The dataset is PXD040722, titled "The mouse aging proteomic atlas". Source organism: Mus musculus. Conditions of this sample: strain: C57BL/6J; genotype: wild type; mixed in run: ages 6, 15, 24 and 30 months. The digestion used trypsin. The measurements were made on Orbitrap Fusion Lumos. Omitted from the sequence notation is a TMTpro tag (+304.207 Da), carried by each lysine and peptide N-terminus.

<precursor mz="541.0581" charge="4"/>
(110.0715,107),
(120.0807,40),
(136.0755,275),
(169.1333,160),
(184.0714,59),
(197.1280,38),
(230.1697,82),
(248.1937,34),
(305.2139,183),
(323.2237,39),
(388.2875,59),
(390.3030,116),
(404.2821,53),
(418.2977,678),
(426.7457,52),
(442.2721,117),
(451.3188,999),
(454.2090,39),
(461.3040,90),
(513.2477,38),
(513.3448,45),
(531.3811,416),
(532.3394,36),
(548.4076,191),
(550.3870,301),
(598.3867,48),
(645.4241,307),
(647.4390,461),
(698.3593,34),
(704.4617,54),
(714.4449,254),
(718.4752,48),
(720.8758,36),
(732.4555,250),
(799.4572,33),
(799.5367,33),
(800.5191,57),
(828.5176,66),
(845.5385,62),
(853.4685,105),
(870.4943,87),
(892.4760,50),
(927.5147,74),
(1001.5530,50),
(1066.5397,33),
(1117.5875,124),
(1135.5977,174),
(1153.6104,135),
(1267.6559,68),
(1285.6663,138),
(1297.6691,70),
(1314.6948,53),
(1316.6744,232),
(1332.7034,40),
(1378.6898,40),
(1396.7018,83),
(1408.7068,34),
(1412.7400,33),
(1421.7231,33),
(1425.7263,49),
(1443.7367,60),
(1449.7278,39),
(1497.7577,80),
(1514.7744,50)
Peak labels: -
Proposed peptide: unidentified